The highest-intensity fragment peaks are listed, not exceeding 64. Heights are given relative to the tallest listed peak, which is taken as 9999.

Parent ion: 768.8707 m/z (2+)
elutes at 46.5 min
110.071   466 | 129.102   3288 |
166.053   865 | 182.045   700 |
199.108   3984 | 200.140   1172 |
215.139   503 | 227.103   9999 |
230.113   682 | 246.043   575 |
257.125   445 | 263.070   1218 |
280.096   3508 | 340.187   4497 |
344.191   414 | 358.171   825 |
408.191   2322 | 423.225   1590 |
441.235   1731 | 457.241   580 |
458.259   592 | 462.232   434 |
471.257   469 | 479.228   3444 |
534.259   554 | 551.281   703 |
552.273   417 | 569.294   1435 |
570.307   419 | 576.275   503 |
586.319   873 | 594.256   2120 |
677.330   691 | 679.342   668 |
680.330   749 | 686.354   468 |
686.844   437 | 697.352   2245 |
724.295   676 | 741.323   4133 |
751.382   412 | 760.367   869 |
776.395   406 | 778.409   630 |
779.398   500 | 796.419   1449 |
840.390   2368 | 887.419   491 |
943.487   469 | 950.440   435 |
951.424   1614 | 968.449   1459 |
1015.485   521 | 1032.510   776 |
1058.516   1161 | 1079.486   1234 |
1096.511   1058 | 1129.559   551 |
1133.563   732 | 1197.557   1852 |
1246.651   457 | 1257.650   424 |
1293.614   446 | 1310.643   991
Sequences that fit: {"PELTQQVFDAKNM[+15.9949]": 0.99}
Mods: oxidation on M13
Formula: C66H105N17O23S
Intensity explained: 87%
Bond coverage: 11 of 12
Protein: Tubulin beta chain (TUBB, P07437)
Residues: 287-299
Taxon: Homo sapiens
Precursor neutral mass: 1535.727 Da
Residues the ladder does not order: P1-E2
Assignments:
166.053  y1
199.108  a2
200.140  int. AK
215.139  int. LT
227.103  b2
230.113  int. TQ
257.125  int. QQ
263.070  y2-NH3
280.096  y2
340.187  b3
344.191  y3-CH4SO
358.171  int. TQQ
408.191  y3
423.225  b4-H2O
441.235  b4
457.241  int. TQQV
462.232  int. FDAK
471.257  int. LTQQ
479.228  y4
551.281  b5-H2O
569.294  b5
594.256  y5
677.330  y6-CH4SO
679.342  b6-H2O
680.330  b6-NH3
686.354  b12^2+
697.352  b6
724.295  y6-NH3
741.323  y6
776.395  y7-CH4SO
778.409  b7-H2O
779.398  b7-NH3
796.419  b7
840.390  y7
943.487  b8
950.440  y8-H2O
951.424  y8-NH3
968.449  y8
1032.510  y9-CH4SO
1058.516  b9
1079.486  y9-NH3
1096.511  y9
1129.559  b10
1133.563  y10-CH4SO
1197.557  y10
1246.651  y11-CH4SO
1257.650  b11
1293.614  y11-NH3
1310.643  y11

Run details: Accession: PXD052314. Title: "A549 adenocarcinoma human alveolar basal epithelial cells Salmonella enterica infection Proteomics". Species listed for the study: Escherichia coli and Homo sapiens. Experimental condition: strain: A549; material: cells. These are peptides measured without any protease digest. Fragmentation was carried out by HCD, with Orbitrap Exploris 480 as the instrument.